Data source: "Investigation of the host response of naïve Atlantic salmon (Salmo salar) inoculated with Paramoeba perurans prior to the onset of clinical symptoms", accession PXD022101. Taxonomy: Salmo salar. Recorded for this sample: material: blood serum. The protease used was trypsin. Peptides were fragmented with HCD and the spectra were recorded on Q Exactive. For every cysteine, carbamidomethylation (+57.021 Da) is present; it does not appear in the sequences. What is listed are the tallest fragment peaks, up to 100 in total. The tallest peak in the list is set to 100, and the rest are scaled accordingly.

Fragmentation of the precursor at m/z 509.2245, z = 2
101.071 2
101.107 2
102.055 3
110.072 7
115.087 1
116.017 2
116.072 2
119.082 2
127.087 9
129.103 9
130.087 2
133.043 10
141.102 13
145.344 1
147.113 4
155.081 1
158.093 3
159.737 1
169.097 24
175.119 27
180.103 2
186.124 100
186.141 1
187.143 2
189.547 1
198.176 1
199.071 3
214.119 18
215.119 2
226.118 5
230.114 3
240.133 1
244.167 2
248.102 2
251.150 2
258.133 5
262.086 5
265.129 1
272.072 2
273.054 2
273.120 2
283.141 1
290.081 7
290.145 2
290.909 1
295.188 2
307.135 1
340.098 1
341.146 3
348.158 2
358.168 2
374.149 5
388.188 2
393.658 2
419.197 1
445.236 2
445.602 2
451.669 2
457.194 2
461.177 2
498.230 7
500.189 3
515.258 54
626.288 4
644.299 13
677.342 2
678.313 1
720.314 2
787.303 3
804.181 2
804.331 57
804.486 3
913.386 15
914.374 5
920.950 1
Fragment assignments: y1 (175.119), y2 (290.145), y4 (515.258), y4(2+) (258.133), y5 (644.299), y6 (804.331), b2 (214.119), b3 (374.149), y1-NH3 (158.093), y2-NH3 (273.120), y4-NH3 (498.230), y5-H2O (626.288), y6-NH3 (787.303), a2 (186.124), int(PQ) (226.118), int(CE-CO) (262.086), int(CE-H2O) (272.072), int(CE) (290.081), int(PQD) (341.146), imm(Q) (101.071), imm(E) (102.055), imm(C(cam)) (133.043)
Peptide call: NVCEPQDR [0.98]
Modified residues: only the fixed ones | Elemental formula: C39H64N14O16S | Theoretical neutral mass: 1016.4345 Da | Precursor mass error: -0.1 ppm | Matched intensity: 67% | Cleavages seen: 5 of 7 | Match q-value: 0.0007 | Neutral mass: 1016.434 Da | Residues whose order the peaks leave open: N1-V2, P5-Q6